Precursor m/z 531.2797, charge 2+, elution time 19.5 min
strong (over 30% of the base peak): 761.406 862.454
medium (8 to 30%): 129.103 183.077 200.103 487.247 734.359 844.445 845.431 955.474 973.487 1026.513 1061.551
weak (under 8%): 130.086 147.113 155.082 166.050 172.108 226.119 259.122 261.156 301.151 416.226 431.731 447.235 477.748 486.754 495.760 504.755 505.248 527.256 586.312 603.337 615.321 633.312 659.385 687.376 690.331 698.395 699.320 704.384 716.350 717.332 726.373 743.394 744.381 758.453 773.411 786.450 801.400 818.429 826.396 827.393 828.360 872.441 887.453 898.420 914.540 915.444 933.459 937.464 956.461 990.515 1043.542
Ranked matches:
1. AQTGTRWNK (0.99)
Modifications: none; Chemical formula: C45H72N16O14; Calculated monoisotopic mass: 1060.5414 Da; Precursor mass error: +3.3 ppm; Bond coverage: 8 of 8; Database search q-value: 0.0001; Protein: Ubiquitin-like protein 5 (UBL5, Q9BZL1); Protein positions: 33-41; Species: Homo sapiens; Neutral mass: 1060.545 Da; Order not shown by the fragments: none
Labelled peaks: y1-H2O 129.103 | y1-NH3 130.086 | y1 147.113 | a2 172.108 | b2-NH3 183.077 | b2 200.103 | y2 261.156 | b3 301.151 | int(TGTR) 416.226 | y7²⁺ 431.731 | y3 447.235 | y8-H2O²⁺ 486.754 | y8-NH3²⁺ 487.247 | y8²⁺ 495.760 | y4-NH3 586.312 | y4 603.337 | b6 615.321 | y5 704.384 | y6-H2O 743.394 | y6-NH3 744.381 | y6 761.406 | a7 773.411 | b7 801.400 | y7-H2O 844.445 | y7-NH3 845.431 | y7 862.454 | a8 887.453 | b8-NH3 898.420 | b8 915.444 | y8-NH3 973.487 | y8 990.515 | p 1061.551

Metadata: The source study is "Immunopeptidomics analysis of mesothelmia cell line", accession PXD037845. The sample was obtained from Homo sapiens. No protease was added before measurement. The spectra were recorded on Orbitrap Fusion.